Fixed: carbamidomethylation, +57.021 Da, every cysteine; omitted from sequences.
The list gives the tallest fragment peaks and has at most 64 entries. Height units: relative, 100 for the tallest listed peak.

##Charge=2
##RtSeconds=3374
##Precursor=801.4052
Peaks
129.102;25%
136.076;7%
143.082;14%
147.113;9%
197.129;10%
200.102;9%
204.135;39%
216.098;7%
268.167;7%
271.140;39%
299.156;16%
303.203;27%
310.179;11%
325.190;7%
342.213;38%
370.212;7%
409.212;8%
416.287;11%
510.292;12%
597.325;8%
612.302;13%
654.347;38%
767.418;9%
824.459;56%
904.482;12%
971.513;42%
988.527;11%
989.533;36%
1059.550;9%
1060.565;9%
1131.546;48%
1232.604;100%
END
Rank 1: AAAGVTCFGLGSSLYK, 0.99
Modifications: only the fixed ones | Formula: C71H112N18O22S | Precursor mass error: +2.4 ppm | Bond coverage: 12 of 15 | Protein match: 2-dehydro-3-deoxyphosphogalactonate aldolase, hypothetical (BruAb2_0295, Q579F5) | Organism: Brucella abortus | Order taken from the database: A3-G4, S13-L14
Peak annotations:
1232.60 → y11
824.46 → y8
1131.55 → y10
971.51 → y9
271.14 → b4
342.21 → a5
654.35 → y6
129.10 → y1-H2O
143.08 → b2
510.29 → y4
310.18 → y2
200.10 → internal AAG
147.11 → y1
767.42 → y7
597.33 → y5
370.21 → b5
136.08 → immonium Y

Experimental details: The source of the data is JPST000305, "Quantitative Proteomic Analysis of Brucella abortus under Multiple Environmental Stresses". The sample under study is from Brucella abortus. Experimental condition: strain: 104-M; material: cells. Cleaved with trypsin. For these measurements the instrument was Q Exactive.